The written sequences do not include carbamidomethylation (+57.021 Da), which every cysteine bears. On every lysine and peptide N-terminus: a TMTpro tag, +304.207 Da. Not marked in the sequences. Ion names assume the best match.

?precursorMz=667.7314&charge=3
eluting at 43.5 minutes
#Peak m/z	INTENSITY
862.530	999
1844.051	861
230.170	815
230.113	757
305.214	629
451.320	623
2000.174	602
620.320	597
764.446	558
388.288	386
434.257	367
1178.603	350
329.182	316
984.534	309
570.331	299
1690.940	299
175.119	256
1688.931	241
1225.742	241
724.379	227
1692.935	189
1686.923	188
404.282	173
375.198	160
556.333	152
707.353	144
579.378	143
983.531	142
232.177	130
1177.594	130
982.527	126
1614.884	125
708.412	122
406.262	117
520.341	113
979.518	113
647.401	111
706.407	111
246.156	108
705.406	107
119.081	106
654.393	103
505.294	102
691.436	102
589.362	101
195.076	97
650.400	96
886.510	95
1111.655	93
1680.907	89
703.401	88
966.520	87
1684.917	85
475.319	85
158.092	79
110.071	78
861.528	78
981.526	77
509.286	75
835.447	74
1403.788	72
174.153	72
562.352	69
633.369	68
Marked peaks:
305.21	cleaved tag
406.26	a(1)+
434.26	b(1)+
451.32	y(1)+
505.29	b(2)+
562.35	y(2)-NH3+
570.33	b(5)++
579.38	y(2)+
620.32	b(3)+
691.44	y(7)++
703.40	b(8)-NH3++
706.41	internal-ADSK
707.35	b(4)+
862.53	y(5)+
Candidate: EADSKPVSQK (prob. 99%)
Theoretical neutral mass: 2000.1724 Da
Error: -0.0 ppm
Backbone bonds with an ion: 7 of 9
Protein match: BAG family molecular chaperone regulator 3 (Bag3, Q9JLV1)
Organism: Mus musculus
Observed mass: 2000.172 Da
Residues whose order the peaks leave open: P6-S8

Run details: Sample from Mus musculus. Sample details: material: chondrocytes; extract: total protein (unenriched); fraction: 04. Proteins were cut into peptides with trypsin. The peptides were measured on Orbitrap Fusion Lumos.